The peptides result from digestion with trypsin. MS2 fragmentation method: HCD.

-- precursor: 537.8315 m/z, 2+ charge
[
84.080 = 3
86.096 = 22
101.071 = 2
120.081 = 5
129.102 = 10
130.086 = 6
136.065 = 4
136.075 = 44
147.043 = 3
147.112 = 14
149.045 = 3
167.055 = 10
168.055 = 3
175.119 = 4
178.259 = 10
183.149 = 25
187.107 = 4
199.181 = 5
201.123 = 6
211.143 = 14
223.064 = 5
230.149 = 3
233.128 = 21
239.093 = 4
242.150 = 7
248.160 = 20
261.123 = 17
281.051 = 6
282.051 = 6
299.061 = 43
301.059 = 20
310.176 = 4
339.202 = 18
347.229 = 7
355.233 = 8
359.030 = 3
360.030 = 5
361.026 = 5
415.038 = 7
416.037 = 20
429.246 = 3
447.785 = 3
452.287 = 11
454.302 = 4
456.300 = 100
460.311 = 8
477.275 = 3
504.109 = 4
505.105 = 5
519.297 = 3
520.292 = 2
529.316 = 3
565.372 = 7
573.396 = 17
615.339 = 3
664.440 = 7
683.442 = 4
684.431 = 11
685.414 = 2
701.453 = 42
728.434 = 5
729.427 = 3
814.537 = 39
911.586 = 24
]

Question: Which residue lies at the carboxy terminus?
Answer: Lysine, written K.

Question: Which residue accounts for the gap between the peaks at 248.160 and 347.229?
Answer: The difference is 99.069, which corresponds to valine (V), residue mass 99.068.

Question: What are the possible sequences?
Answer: YPIQLLVTK
Assignment confidence: 0.99
Lower-ranked matches: none close

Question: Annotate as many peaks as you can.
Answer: 84.080 is Imm-K-17, 86.096 is Imm-L/I, 101.071 is Imm-Q, 129.102 is y1-18, 130.086 is y1-17, 136.075 is Imm-Y, 147.112 is y1, 183.149 is int PI-28, 201.123 is int VT, 211.143 is int PI, 230.149 is y2-18, 233.128 is a2, 242.150 is int IQ, 248.160 is y2, 261.123 is b2, 339.202 is int PIQ, 347.229 is y3, 355.233 is int IQL, 447.785 is y8-17(2+), 452.287 is int PIQL, 454.302 is int QLLV, 456.300 is y8(2+), 460.311 is y4, 529.316 is prec-17(2+), 565.372 is int PIQLL, 573.396 is y5, 664.440 is int PIQLLV, 683.442 is y6-18, 684.431 is y6-17, 701.453 is y6, 728.434 is b6, 814.537 is y7, 911.586 is y8

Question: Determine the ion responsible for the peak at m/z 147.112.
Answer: m/z 147.112 = y1; the last residue (K), charge 1+.

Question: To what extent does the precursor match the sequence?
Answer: Taking 537.8315 as the calculated m/z, the error equals 0.0 ppm.